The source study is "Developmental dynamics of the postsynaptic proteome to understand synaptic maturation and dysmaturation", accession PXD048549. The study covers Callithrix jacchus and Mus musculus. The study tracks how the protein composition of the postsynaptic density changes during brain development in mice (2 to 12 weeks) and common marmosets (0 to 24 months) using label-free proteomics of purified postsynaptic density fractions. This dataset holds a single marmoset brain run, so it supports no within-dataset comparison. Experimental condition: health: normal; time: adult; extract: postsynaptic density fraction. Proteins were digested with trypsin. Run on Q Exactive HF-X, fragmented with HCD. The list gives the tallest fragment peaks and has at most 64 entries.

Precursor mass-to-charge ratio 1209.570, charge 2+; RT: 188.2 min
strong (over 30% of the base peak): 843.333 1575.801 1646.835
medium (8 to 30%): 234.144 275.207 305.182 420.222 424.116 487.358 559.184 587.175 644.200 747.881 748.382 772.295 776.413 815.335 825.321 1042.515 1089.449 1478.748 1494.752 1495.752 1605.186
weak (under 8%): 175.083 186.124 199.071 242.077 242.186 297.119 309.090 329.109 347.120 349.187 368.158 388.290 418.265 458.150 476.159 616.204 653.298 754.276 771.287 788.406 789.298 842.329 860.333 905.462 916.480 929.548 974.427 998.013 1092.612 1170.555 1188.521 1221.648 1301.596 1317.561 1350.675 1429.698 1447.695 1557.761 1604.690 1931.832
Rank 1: FC[Carboxymethyl]DYGKAPGAEEYAQQDVLKK, confident
Matched intensity: 63%; Source protein: 2',3'-cyclic-nucleotide 3'-phosphodiesterase (CNP, A0A8I3X301); Position in protein: 338-358; Order taken from the database: F1-C2, G9-A10, A14-D17
Peak identities: y2 275.207, y3 388.290, y4 487.358, y8 929.548, y9 1092.612, y10 1221.648, y11 1350.675, y13 1478.748, y14 1575.801, y14++ 788.406, y15 1646.835, y17++ 916.480, y18++ 998.013, b2 309.090, b3 424.116, b4 587.175, b5 644.200, b6 772.295, b7 843.333, b6-H2O 754.276, b7-H2O 825.321, a4 559.184, a5 616.204, a7 815.335, int(GK) 186.124, int(LK) 242.186, int(YGK) 349.187, int(YGKA) 420.222